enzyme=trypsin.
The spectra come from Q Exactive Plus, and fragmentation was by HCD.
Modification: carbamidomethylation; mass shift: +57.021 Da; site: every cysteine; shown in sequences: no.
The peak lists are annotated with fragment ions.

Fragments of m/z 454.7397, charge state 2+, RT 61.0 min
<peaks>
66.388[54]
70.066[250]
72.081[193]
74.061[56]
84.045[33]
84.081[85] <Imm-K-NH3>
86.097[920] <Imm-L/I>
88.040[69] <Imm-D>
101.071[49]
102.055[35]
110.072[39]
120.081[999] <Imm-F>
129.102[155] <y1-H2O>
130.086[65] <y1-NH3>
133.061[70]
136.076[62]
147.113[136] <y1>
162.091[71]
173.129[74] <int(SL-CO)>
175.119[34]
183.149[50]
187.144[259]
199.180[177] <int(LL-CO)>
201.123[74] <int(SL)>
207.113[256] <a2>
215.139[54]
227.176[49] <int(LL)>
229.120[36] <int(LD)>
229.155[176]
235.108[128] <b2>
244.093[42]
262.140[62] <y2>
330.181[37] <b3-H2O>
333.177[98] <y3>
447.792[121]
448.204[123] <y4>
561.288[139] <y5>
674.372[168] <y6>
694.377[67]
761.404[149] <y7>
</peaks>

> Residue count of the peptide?
Its length is 8 residues.

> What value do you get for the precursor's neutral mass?
(m/z − 1.00728) × 2 = 907.465 Da.

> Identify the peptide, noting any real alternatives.
FSLLDADK 0.99